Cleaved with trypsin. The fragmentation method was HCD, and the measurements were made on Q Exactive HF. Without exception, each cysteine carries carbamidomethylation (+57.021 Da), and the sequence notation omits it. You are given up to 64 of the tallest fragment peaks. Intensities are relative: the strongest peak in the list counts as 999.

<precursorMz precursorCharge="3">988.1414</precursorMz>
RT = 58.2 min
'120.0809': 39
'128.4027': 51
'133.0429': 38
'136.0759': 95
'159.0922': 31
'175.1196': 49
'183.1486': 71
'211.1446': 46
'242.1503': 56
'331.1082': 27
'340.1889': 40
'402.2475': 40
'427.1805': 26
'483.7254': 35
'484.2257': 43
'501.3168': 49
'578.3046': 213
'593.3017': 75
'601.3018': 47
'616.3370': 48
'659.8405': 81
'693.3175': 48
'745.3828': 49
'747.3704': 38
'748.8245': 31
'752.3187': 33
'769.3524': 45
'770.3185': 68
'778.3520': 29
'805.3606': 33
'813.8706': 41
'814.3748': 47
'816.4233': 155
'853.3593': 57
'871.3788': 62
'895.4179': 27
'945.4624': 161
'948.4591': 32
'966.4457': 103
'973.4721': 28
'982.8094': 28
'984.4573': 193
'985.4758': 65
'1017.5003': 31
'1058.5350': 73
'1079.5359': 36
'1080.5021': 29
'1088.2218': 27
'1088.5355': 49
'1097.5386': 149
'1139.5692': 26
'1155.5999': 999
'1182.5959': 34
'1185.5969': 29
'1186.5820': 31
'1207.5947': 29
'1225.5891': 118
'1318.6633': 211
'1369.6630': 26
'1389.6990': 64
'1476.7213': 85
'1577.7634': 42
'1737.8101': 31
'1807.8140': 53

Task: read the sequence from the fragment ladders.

The neutral mass of the precursor (m/z 988.1414, 3+) is 2961.402 Da.

With water plus a proton (19.018) as the starting point, the y ladder from the C-terminus reads:
y1 175.1196: +156.1018 = R
y3 402.2475: +227.1279 = a gap consistent with A + R, or L/I + N, or Q + V
y4 501.3168: +99.0693 = V
y5 616.3370: +115.0202 = D
y6 745.3828: +129.0458 = E
y7 816.4233: +71.0405 = A
y8 945.4624: +129.0391 = E
y9 1058.5350: +113.0726 = L/I
y10 1155.5999: +97.0649 = P
y11 1318.6633: +163.0634 = Y
y12 1389.6990: +71.0357 = A
y13 1476.7213: +87.0223 = S
y14 1577.7634: +101.0421 = T
y15 1737.8101: +160.0467 = C(+57.02)
Interval from the last y ion to the full peptide (MH+): 1224.60 = an unresolved gap

b-ion ladder, read starting at the N-terminus, from a single proton (1.007):
b(n) 770.3185: +769.3112 = an unresolved gap
b(n) 871.3788: +101.0603 = T
b(n) 984.4573: +113.0785 = L/I
b(n) 1097.5386: +113.0813 = L/I
b(n) 1225.5891: +128.0505 = Q
b(n) 1807.8140: +582.2249 = an unresolved gap

That gives (769.3112 Da)TLLQCTSAYPLEAEDV(227.1279 Da)R; these steps do not settle the rest. Each L may be isoleucine.

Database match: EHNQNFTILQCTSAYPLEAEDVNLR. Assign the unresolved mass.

769.3112 = EHNQNF (calculated 769.314)
227.1279 = NL (calculated 227.127)
Calculated mass 2961.393 Da; observed 2961.402 Da.

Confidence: 0.99
Fragment matches:
ion	m/z
immonium F	120.08
immonium C(cam)	133.04
immonium Y	136.08
y1	175.12
int. PL-CO	183.15
int. PL	211.14
int. LQ	242.15
int. PLE	340.19
y3	402.25
b7-H2O++	427.18
b8-H2O++	483.73
b8-NH3++	484.23
y4	501.32
y10++	578.30
y5	616.34
y11++	659.84
b11++	693.32
y6	745.38
b6-H2O	752.32
b6	770.32
b13-H2O++	778.35
b14-H2O++	813.87
b14-NH3++	814.37
y7	816.42
b7-H2O	853.36
b7	871.38
b15-H2O++	895.42
y8	945.46
b8-H2O	966.45
b8	984.46
y9	1058.54
b9-H2O	1079.54
b9-NH3	1080.50
y19-NH3++	1088.54
b9	1097.54
y10	1155.60
b10-H2O	1207.59
b10	1225.59
y11	1318.66
y12	1389.70
y13	1476.72
y14	1577.76
y15	1737.81
b15	1807.81